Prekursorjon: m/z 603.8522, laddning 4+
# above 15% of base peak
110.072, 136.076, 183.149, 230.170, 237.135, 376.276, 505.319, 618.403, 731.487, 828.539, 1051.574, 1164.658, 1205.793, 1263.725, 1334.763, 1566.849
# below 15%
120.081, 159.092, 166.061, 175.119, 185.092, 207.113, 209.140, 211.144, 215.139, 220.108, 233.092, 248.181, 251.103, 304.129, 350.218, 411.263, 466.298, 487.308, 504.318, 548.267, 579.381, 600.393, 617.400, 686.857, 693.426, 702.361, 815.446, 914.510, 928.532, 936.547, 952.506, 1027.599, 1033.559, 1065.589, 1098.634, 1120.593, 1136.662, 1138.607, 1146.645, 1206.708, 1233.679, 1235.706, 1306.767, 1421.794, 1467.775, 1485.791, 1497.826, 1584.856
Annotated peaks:
y1: 376.276
y2: 505.319
y3: 618.403
y4: 731.487
y5: 828.539
b2: 237.135
b3: 350.218
b5(2+): 411.263
b6: 936.547
b7: 1051.574
b8: 1164.658
b9: 1263.725
b10: 1334.763
b11: 1497.826
b12: 1584.856
y2-H2O: 487.308
y3-H2O: 600.393
b7-H2O: 1033.559
b8-H2O: 1146.645
b12-H2O: 1566.849
a2: 209.140
a8: 1136.662
a10: 1306.767
internal-PI-CO: 183.149
internal-SP: 185.092
internal-PI: 211.144
internal-YS-H2O: 233.092
internal-YS: 251.103
internal-NK[TMT6plex]DD: 702.361
H immonium: 110.072
Y immonium: 136.076
tag ion: 230.170
Proposed peptide: VHINK[TMT6plex]DDIVAYSPILEK[TMT6plex] - 0.99
Formula: C105[13C]8H184N24[15N]2O31
Calculated mass: 2411.3830 Da
Explained intensity: 77%
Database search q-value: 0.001
Measured neutral mass: 2411.380 Da

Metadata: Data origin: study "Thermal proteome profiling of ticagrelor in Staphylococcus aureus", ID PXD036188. Sample from Staphylococcus aureus. Sample details: tmt mix: ticagrelor doses and temperatures (2D thermal proteome profiling). The digestion used trypsin. Spectrometer: Q Exactive.